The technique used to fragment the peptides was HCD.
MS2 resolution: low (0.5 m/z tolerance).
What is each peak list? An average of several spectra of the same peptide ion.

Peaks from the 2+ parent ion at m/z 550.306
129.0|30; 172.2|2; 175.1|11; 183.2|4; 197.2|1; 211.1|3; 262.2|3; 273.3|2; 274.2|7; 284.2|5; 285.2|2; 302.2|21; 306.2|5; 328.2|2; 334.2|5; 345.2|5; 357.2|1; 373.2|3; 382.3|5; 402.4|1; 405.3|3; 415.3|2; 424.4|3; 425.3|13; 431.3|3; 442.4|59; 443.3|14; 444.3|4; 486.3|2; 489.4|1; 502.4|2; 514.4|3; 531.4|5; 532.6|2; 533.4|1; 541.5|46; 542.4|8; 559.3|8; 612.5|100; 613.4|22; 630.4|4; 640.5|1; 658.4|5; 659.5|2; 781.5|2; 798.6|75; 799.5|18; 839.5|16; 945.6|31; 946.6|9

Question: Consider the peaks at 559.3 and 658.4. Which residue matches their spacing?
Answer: gap=99.1; residue=valine (V); residue mass=99.1

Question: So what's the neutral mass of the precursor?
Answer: 1098.597 Da, calculated as (m/z − 1.00728) × 2.

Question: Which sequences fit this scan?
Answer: GPFWAVPLGR
Confidence: 0.99
Could also be: none close

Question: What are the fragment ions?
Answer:
175.1: y1
274.2: a3
284.2: b3-H2O
302.2: b3
328.2: y3-NH3
345.2: y3
424.4: y4-H2O
425.3: y4-NH3
442.4: y4
443.3: y4 isotope
531.4: a5
559.3: b5
612.5: y6
613.4: y6 isotope
630.4: a6
658.4: b6
659.5: b6 isotope
798.6: y7
799.5: y7 isotope
945.6: y8
946.6: y8 isotope

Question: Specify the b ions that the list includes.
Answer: b3, b5 and b6.

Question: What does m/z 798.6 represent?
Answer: It is y7 at m/z 798.6: the last 7 residues (WAVPLGR), charge 1+.

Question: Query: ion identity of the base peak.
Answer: The signal at m/z 612.5 corresponds to y6, namely the last 6 residues (AVPLGR), charge 1+.

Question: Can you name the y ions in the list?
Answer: y1, y3, y4, y6, y7 and y8.